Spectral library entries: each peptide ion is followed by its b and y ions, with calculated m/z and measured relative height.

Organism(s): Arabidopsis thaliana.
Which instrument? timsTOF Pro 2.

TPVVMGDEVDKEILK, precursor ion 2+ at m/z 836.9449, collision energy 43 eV
  (199.108 55) b2
  (298.176 58) b3
  (373.281 50) y3
  (397.245 49) b4
  (528.285 72) b5
  (585.307 61) b6
  (630.419 10) y5
  (745.445 25) y6
  (844.514 25) y7
  (928.444 44) b9
  (973.556 36) y8
  (1088.583 35) y9
  (1145.605 30) y10
  (1276.645 100) y11
  (1375.714 34) y12
  (1413.693 20) b13
  (1474.782 10) y13

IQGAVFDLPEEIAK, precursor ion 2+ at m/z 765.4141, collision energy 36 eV
  (331.234 100) y3
  (370.208 44) b4
  (469.277 37) b5
  (616.345 52) b6
  (686.372 79) y6
  (731.372 50) b7
  (799.456 11) y7
  (914.483 49) y8
  (1061.551 29) y9
  (1160.620 25) y10
  (1231.657 4) y11
  (1288.678 54) y12

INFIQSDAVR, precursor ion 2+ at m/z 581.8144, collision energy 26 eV
  (375.203 80) b3
  (547.283 100) y5
  (616.345 86) b5
  (675.342 72) y6
  (788.426 72) y7
  (935.495 36) y8
  (1049.537 56) y9

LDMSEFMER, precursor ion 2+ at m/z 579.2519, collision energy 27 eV
  (304.162 79) y2
  (435.202 73) y3
  (582.270 60) y4
  (711.313 80) y5
  (798.345 55) y6
  (929.386 95) y7
  (1044.412 100) y8

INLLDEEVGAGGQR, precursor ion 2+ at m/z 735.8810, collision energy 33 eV
  (417.220 89) y4
  (545.279 65) y6
  (644.347 91) y7
  (773.390 68) y8
  (827.415 54) b7
  (902.433 74) y9
  (926.483 75) b8
  (1017.460 100) y10
  (1054.542 40) b10
  (1130.544 51) y11
  (1243.628 73) y12

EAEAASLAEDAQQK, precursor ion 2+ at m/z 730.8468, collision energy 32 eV
  (330.130 92) b3
  (401.167 72) b4
  (474.267 41) y4
  (559.236 71) b6
  (589.294 64) y5
  (672.320 52) b7
  (718.337 60) y6
  (789.374 100) y7
  (872.400 61) b9
  (902.458 56) y8
  (989.490 47) y9
  (1060.527 35) y10
  (1260.607 86) y12

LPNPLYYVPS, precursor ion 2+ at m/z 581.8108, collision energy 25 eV
  (203.103 88) y2
  (302.171 59) y3
  (325.187 100) b3
  (535.324 87) b5
  (698.387 52) b6
  (861.451 62) b7
  (960.519 85) b8